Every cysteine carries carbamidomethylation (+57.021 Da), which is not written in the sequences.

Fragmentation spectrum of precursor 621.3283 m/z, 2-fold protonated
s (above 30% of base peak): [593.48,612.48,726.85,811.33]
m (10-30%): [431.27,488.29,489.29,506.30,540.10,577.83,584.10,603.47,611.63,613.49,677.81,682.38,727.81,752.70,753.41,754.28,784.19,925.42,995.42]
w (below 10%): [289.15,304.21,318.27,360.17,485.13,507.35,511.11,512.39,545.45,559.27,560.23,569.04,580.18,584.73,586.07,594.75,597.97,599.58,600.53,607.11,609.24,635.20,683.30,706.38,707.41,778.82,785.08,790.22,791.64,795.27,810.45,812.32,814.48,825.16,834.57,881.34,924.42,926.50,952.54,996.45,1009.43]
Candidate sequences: {"VFAIGDSTYLR": "98%"}
Formula: C57H88N14O17
Calculated mass: 1240.6452 Da
Matched intensity: 23%
Cleavages seen: 5 of 10
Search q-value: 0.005
Protein: FAD/NAD(P)-binding domain-containing protein (KP509_34G071300, A0A8T2QMC6)
Position in protein: 293-303
Taxon: Ceratopteris richardii
Peak annotations:
- 318.27: b3
- 431.27: b4
- 488.29: b5
- 489.29: b5 M+1
- 603.47: b6
- 612.48: prec-H2O 2+
- 811.33: y7
- 812.32: y7 M+1
- 924.42: y8
- 995.42: y9
- 996.45: y9 M+1

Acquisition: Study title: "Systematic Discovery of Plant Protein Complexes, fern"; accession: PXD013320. Sample from Ceratopteris richardii. Experimental condition: run type: fraction series; material: frond extract; extract: native extract, size exclusion chromatography. The proteins underwent trypsin digestion. Data acquired on Orbitrap Fusion. Fragments were measured at unit resolution, so match them within 0.5 m/z.